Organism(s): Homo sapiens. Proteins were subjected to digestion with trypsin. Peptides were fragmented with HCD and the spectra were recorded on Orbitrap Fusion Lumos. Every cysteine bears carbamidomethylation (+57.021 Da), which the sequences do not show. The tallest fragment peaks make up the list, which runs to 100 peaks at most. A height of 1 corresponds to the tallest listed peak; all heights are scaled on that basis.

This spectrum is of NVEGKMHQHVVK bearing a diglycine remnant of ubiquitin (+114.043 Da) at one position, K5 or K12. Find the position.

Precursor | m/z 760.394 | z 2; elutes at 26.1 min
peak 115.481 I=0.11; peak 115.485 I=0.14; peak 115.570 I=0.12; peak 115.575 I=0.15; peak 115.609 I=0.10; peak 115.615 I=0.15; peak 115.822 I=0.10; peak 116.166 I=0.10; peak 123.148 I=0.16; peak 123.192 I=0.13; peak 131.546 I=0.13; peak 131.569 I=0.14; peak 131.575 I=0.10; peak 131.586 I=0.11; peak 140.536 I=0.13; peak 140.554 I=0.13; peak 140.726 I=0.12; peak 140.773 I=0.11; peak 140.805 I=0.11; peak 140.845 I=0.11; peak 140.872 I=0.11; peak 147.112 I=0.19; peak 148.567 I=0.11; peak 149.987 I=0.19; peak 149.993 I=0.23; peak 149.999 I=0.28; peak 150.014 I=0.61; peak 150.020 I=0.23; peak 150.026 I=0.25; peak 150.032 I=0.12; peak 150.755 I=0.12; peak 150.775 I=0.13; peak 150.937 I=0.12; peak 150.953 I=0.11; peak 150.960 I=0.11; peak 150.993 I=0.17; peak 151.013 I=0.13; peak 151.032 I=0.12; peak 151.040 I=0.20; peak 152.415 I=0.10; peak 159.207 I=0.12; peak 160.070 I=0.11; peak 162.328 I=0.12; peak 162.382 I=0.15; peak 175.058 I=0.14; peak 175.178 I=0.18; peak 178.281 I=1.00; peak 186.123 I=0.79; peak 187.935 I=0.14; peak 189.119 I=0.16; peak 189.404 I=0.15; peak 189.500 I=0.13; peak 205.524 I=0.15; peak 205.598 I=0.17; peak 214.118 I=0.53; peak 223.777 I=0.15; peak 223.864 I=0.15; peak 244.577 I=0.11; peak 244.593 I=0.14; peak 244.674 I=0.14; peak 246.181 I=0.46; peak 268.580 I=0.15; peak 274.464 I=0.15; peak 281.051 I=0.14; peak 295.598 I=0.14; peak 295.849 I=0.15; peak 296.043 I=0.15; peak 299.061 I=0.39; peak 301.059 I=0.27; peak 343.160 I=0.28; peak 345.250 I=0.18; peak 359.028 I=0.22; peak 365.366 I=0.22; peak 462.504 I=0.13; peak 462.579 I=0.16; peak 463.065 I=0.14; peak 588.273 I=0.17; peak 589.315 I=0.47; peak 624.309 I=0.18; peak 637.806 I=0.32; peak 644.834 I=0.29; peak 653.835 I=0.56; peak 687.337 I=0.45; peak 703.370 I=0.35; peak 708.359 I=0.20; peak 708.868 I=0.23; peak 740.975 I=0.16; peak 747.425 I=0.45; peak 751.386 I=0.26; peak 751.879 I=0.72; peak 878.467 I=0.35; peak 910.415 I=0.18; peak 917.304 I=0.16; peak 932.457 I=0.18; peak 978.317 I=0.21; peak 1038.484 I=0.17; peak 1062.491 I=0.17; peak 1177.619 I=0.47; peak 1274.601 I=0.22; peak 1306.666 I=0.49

Take y2 at 246.181, b11 2+ at 687.337 and y6 at 747.425: this evidence fits K5 and not K12. The peptide is NVEGK[+114.0429]MHQHVVK, with the modification on K5.

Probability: 99%
Peak identities:
  147.112 y1
  246.181 y2
  345.250 y3
  747.425 y6
  878.467 y7
  1177.619 y9
  589.315 y9 2+
  1306.666 y10
  653.835 y10 2+
  703.370 y11 2+
  214.118 b2
  343.160 b3
  910.415 b7
  1038.484 b8
  588.273 b9 2+
  1274.601 b10
  637.806 b10 2+
  687.337 b11 2+
  644.834 y10-H2O 2+
  624.309 b5-H2O
  186.123 a2
  751.386 precursor-H2O 2+
  751.879 precursor-NH3 2+